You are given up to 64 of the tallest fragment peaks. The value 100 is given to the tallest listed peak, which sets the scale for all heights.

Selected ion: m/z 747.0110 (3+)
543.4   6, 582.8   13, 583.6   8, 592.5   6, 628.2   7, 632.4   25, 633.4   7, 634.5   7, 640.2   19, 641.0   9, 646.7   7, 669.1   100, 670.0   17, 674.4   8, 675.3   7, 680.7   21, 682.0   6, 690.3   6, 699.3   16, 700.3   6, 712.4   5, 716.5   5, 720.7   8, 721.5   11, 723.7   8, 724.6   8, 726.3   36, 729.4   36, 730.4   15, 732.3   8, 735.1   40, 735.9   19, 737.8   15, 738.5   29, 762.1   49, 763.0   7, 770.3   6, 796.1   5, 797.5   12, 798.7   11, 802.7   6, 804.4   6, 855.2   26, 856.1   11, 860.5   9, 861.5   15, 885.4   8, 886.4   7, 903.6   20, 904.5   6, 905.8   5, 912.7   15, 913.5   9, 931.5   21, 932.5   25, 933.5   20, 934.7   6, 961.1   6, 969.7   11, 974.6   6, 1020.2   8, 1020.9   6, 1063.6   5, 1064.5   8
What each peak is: y7 (860.5); y12^2 (669.1); y13^2 (762.1); y14^2 (797.5); y15^2 (855.2); y16^2 (912.7); y17^2 (969.7); y18^2 (1020.2); b13^2 (690.3); y6-H2O (729.4); b6-H2O (628.2); b7-H2O (699.3); b8-H2O (885.4); y6-H2O+i (730.4)
Call: EATNDDAWGPHGQIMQEIAR
Reliability: 90%
Elemental formula: C94H143N29O33S
Mass error: -0.5 ppm
Residues whose order the peaks leave open: E1-A2, G9-Q13, I14-R20

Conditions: The specimen is from Magallana gigas. The sample: material: gill mitochondria; extract: phosphoprotein-enriched mitochondrial proteins. The sample was digested using trypsin. MS2 resolution: low (0.5 m/z tolerance).